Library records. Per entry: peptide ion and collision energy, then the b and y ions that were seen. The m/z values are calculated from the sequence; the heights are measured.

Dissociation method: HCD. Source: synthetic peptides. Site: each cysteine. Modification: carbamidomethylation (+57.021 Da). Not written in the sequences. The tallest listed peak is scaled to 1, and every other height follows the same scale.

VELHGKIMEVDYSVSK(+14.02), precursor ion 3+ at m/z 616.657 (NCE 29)
161.1284 0.11 [y1]
229.1183 0.58 [b2]
248.1605 0.11 [y2]
342.2024 0.05 [b3]
347.2289 0.05 [y3]
389.2345 0.05 [b7^2]
434.2609 0.28 [y4]
454.7548 0.17 [b8^2]
479.2613 0.13 [b4]
519.2761 0.29 [b9^2]
536.2550 0.04 [y9^2]
568.8102 0.21 [b10^2]
597.3243 0.57 [y5]
626.3237 0.18 [b11^2]
656.8445 0.04 [y11^2]
664.3777 0.06 [b6]
685.3552 0.52 [y12^2]
707.8554 0.11 [b12^2]
712.3512 0.95 [y6]
753.8847 1.00 [y13^2]
810.4267 0.64 [y14^2]
811.4196 0.56 [y7]
874.9480 0.23 [y15^2]
908.5023 0.05 [b8]
940.4622 0.36 [y8]
1037.5448 0.12 [b9]
1071.5027 0.28 [y9]
1184.5868 0.11 [y10]
1369.7031 0.06 [y12]

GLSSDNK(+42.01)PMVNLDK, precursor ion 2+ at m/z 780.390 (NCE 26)
147.1128 0.03 [y1]
171.1128 0.08 [b2]
258.1448 0.05 [b3]
262.1397 0.09 [y2]
375.2238 0.06 [y3]
460.2038 0.03 [b5]
489.2667 0.24 [y4]
493.7706 0.02 [y8^2]
550.7921 0.02 [y9^2]
574.2467 0.10 [b6]
588.3351 0.07 [y5]
608.3055 0.02 [y10^2]
651.8215 0.03 [y11^2]
695.3376 0.07 [y12^2]
719.3756 0.03 [y6]
744.3522 0.11 [b7]
751.8796 0.01 [y13^2]
816.4284 1.00 [y7]
972.4455 0.01 [b9]
986.5339 0.13 [y8]
1071.5139 0.04 [b10]
1100.5769 0.11 [y9]
1215.6038 0.09 [y10]
1298.6409 0.02 [b12]
1302.6359 0.08 [y11]
1389.6678 0.07 [y12]

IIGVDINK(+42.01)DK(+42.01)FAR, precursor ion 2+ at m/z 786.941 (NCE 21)
175.1190 0.12 [y1]
227.1754 0.32 [b2]
246.1561 0.10 [y2]
284.1969 0.25 [b3]
383.2653 0.27 [b4]
393.2245 0.15 [y3]
498.2922 0.25 [b5]
538.2984 0.03 [y8^2]
563.3300 0.11 [y4]
595.8118 0.11 [y9^2]
611.3763 0.15 [b6]
645.3461 0.12 [y10^2]
673.8568 1.00 [y11^2]
678.3569 0.24 [y5]
725.4192 0.04 [b7]
730.3988 0.36 [y12^2]
848.4625 0.16 [y6]
895.5247 0.08 [b8]
962.5054 0.71 [y7]
1010.5517 0.05 [b9]
1075.5895 0.28 [y8]
1180.6572 0.05 [b10]
1190.6165 1.00 [y9]
1289.6848 0.07 [y10]
1327.7256 0.04 [b11]
1346.7063 0.71 [y11]
1398.7627 0.06 [b12]

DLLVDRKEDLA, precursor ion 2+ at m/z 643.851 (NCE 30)
203.1390 0.09 [y2]
229.1183 0.82 [b2]
288.1554 1.00 [y5^2]
318.1660 0.02 [y3]
342.2024 0.41 [b3]
366.2060 0.02 [y6^2]
441.2708 0.05 [b4]
447.2086 0.01 [y4]
473.2536 0.12 [y8^2]
485.2718 0.23 [b8^2]
529.7957 0.50 [y9^2]
542.7853 0.58 [b9^2]
575.3035 0.02 [y5]
586.3377 0.28 [y10^2]
599.3273 0.17 [b10^2]
712.3988 0.04 [b6]
731.4046 0.14 [y6]
840.4938 0.06 [b7]
846.4316 0.27 [y7]
945.5000 0.41 [y8]
969.5364 0.19 [b8]
1058.5841 0.20 [y9]
1084.5634 0.09 [b9]

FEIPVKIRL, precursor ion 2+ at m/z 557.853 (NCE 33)
277.1183 0.54 [b2]
363.2552 0.36 [y6^2]
390.2024 0.02 [b3]
401.2871 0.02 [y3]
419.7973 0.13 [y7^2]
529.3820 0.09 [y4]
628.4504 0.07 [y5]
725.5032 1.00 [y6]
838.5873 0.12 [y7]
967.6299 0.03 [y8]

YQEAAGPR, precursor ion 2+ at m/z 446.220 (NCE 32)
175.1190 0.17 [y1]
272.1717 0.07 [y2]
292.1292 0.20 [b2]
329.1932 0.16 [y3]
400.2303 0.20 [y4]
471.2674 0.34 [y5]
600.3100 1.00 [y6]
728.3686 0.07 [y7]

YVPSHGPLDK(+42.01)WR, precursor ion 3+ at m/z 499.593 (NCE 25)
263.1390 0.09 [b2]
525.7776 0.12 [y8^2]
531.3038 0.02 [y3]
569.2936 0.04 [y9^2]
617.8200 1.00 [y10^2]
646.3307 0.01 [y4]
667.3542 0.02 [y11^2]
856.4676 0.03 [y6]
913.4890 0.05 [y7]

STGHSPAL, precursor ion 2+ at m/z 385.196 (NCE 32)
132.1019 1.00 [y1]
189.0870 0.14 [b2]
203.1390 0.13 [y2]
300.1918 0.15 [y3]
383.1674 0.48 [b4]
470.1994 0.59 [b5]
567.2521 0.14 [b6]
638.2892 0.40 [b7]

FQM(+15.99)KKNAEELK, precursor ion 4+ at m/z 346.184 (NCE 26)
147.1128 1.00 [y1]
260.1969 0.86 [y2]
276.1343 0.35 [b2]
295.1632 0.05 [y5^2]
331.8323 0.18 [b8^3]
340.1834 0.03 [b5^2]
369.5340 0.23 [y9^3]
374.8465 0.03 [b9^3]
389.2395 0.52 [y3]
397.2049 0.20 [b6^2]
412.2202 0.35 [y10^3]
416.2322 0.05 [y7^2]
423.1697 0.05 [b3]
432.7234 0.21 [b7^2]
497.2448 0.20 [b8^2]
518.2820 0.17 [y4]
561.7661 0.12 [b9^2]
589.3192 0.15 [y5]
703.3621 0.06 [y6]

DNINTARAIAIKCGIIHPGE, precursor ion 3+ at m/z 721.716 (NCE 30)
148.0604 0.15 [y1]
205.0819 0.03 [y2]
230.0771 0.22 [b2]
302.1347 0.66 [y3]
343.1612 0.04 [b3]
393.1987 0.04 [b7^2]
428.7172 0.04 [b8^2]
439.1936 0.08 [y4]
441.7105 0.05 [y8^2]
485.2592 0.03 [b9^2]
505.7580 0.08 [y9^2]
520.7778 0.04 [b10^2]
552.2776 0.04 [y5]
562.3000 0.04 [y10^2]
597.8186 0.03 [y11^2]
665.3617 0.02 [y6]
689.8792 0.02 [y13^2]
721.3826 0.78 [b13^2]
722.3832 1.00 [y7]
803.4483 0.04 [y15^2]
853.9722 0.04 [y16^2]
856.4272 0.07 [b8]
862.9774 0.02 [b16^2]
882.4138 0.25 [y8]
910.9936 0.18 [y17^2]
931.5069 0.53 [b17^2]
967.5356 0.08 [y18^2]
969.5112 0.06 [b9]
1008.5440 0.04 [b19^2]
1010.5088 0.09 [y9]
1040.5483 0.16 [b10]
1123.5929 0.02 [y10]
1153.6324 0.18 [b11]
1281.7274 0.02 [b12]

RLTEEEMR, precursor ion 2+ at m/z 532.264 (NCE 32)
175.1190 0.34 [y1]
270.1924 0.04 [b2]
306.1594 1.00 [y2]
435.2020 0.10 [y3]
500.2827 0.11 [b4]
564.2446 0.10 [y4]
629.3253 0.19 [b5]
758.3679 0.83 [b6]
794.3349 0.13 [y6]
889.4084 0.21 [b7]
907.4189 0.22 [y7]

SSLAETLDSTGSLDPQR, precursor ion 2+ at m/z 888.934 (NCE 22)
175.1190 0.10 [y1]
288.1554 0.14 [b3]
359.1925 0.19 [b4]
400.2303 1.00 [y3]
488.2351 0.24 [b5]
515.2573 0.57 [y4]
589.2828 0.14 [b6]
628.3413 0.14 [y5]
702.3668 0.19 [b7]
715.3734 0.19 [y6]
745.3601 0.14 [y14^2]
772.3948 0.48 [y7]
801.9021 0.10 [y15^2]
817.3938 0.24 [b8]
873.4424 0.29 [y8]
904.4258 0.10 [b9]
960.4745 0.33 [y9]
1005.4735 0.05 [b10]
1075.5015 0.67 [y10]
1188.5854 0.29 [y11]
1262.6111 0.10 [b13]
1289.6332 0.38 [y12]
1377.6379 0.24 [b14]
1418.6758 0.14 [y13]
1489.7129 0.05 [y14]

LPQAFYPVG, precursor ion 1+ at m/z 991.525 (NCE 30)
211.1441 0.11 [b2]
272.1605 0.62 [y3]
339.2027 0.34 [b3]
410.2398 0.80 [b4]
435.2238 0.48 [y4]
557.3082 1.00 [b5]
582.2922 0.03 [y5]
720.3715 0.73 [b6]
817.4243 0.07 [b7]
878.4407 0.07 [y8]
916.4927 0.06 [b8]